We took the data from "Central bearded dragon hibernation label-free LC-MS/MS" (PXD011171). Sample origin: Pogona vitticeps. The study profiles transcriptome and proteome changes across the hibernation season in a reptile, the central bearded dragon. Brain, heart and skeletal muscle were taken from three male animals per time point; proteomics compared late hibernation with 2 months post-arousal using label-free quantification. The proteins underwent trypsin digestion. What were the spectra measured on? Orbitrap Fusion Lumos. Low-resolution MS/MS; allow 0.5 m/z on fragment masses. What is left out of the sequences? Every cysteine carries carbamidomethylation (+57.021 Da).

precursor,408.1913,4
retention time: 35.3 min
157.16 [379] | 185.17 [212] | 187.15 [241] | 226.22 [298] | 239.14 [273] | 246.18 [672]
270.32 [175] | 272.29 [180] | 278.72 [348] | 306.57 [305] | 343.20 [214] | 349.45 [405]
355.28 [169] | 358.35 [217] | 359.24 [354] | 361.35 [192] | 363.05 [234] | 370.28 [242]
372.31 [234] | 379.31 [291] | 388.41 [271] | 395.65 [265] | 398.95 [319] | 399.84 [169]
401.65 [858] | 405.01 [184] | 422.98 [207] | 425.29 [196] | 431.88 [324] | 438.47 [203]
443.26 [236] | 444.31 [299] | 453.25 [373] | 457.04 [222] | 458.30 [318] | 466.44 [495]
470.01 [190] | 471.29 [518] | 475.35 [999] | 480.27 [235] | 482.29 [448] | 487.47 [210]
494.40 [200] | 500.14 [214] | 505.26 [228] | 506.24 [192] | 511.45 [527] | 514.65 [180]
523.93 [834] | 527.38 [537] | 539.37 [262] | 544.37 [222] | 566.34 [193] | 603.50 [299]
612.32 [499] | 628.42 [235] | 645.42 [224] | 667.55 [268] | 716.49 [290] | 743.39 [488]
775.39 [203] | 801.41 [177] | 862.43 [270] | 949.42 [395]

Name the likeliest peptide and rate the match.
MTHTLPSSYHNDAR [0.99]

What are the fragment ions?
{"y1-H2O": 157.16, "y2": 246.18, "y3-H2O": 343.20, "y3": 361.35, "b3": 370.28, "y6^2": 388.41, "y7^2": 431.88, "a4": 443.26, "b4-H2O": 453.25, "b4": 471.29, "y4 or y8^2": 475.35, "y9^2": 523.93, "b5-H2O": 566.34, "y5": 612.32, "y6": 775.39, "y7": 862.43, "y8": 949.42}

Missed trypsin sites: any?
None present.